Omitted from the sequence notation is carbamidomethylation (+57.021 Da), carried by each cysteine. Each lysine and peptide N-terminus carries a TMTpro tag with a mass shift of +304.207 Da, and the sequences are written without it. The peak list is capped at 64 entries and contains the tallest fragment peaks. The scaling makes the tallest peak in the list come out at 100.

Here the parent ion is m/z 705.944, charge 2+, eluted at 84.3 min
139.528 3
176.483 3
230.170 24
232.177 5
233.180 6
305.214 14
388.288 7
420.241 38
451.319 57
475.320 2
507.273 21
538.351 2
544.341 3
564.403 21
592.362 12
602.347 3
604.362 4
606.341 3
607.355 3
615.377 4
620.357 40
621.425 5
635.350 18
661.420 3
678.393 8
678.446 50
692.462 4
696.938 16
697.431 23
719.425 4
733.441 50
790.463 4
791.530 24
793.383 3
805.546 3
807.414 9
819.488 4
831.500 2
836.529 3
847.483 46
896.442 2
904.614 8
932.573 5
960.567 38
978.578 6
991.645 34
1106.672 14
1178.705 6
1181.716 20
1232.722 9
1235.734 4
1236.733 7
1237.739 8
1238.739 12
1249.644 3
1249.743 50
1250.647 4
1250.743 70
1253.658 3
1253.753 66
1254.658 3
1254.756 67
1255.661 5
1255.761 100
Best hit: DSLINLK
Chance of being right: 85%
Other contenders: none of these (15%)
Mods: only the fixed ones | Calculated mass: 1409.8739 Da | Intensity explained: 46% | Bonds covered: 6 of 6
Annotation: [(451.319, "y1"), (564.403, "y2"), (678.446, "y3"), (791.530, "y4"), (904.614, "y5"), (991.645, "y6"), (420.241, "b1"), (507.273, "b2"), (620.357, "b3"), (733.441, "b4"), (847.483, "b5"), (960.567, "b6"), (661.420, "y3-NH3"), (602.347, "b3-H2O"), (592.362, "a3"), (819.488, "a5"), (932.573, "a6"), (696.938, "precursor-H2O++"), (697.431, "precursor-NH3++"), (305.214, "tag ion")]

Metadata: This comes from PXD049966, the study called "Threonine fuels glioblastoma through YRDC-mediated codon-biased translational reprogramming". Biological source: Homo sapiens. The study asks how threonine and the tRNA t6A-modifying enzyme YRDC support elevated translation in glioblastoma stem cells. Proteomes of patient-derived glioblastoma stem cells grown in control or threonine-altered medium were compared using multiplexed TMTpro labelling. The sample: strain: GSC456; material: glioblastoma stem cells; health: glioblastoma; fraction: 04. Proteolytic enzyme: trypsin. Which instrument and fragmentation? Orbitrap Fusion Lumos and HCD.